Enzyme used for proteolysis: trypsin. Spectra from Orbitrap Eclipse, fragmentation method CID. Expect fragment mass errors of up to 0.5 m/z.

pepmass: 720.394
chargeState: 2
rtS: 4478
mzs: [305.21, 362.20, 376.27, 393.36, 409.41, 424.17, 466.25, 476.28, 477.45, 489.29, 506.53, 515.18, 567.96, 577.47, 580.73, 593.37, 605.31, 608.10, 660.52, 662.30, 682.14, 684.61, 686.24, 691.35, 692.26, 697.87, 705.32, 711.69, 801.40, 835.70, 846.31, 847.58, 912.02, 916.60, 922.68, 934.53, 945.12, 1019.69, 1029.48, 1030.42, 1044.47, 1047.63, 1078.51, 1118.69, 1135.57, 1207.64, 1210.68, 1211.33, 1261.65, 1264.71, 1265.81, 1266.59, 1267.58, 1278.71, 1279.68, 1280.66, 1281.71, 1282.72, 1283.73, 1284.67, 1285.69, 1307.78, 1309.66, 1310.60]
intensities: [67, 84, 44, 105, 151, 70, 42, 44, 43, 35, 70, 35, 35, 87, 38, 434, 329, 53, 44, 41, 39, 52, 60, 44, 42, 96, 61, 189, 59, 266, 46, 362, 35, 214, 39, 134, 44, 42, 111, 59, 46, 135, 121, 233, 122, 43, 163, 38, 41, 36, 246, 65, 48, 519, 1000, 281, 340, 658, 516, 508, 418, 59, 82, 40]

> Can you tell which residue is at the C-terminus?
Arginine (R)

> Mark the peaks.
y3 +AFR at 393.36; y4 +I at 506.53; y5 +S at 593.37; y7 +LE at 835.70; y9 +NE at 1078.51; b1 +[TMTpro]-G at 362.20; b2 +N at 476.28; b3 +E at 605.31; b5 +LE at 847.58; b6 +S at 934.53; b7 +I at 1047.63; b8 +A at 1118.69; b9 +F at 1265.81; y2-NH3 at 305.21; y3-NH3 at 376.27; y4-NH3 at 489.29; y7-H2O++ at 409.41; b6-H2O at 916.60; b7-H2O at 1029.48; a3 at 577.47; a7 at 1019.69; parent-H2O++ at 711.69; b7-H2O 13C at 1030.42

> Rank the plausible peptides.
[TMTpro]-GNELESIAFR - 0.99

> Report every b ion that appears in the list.
b1, b2, b3, b5, b6, b7, b8 and b9.

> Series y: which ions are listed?
y3, y4, y5, y7 and y9.

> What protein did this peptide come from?
Telomerase-binding protein EST1A (SMG6, Q86US8), residues 1332 to 1341.

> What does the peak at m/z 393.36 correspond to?
m/z 393.36 is assigned as y3, that is, the last 3 residues (AFR), charge 1+.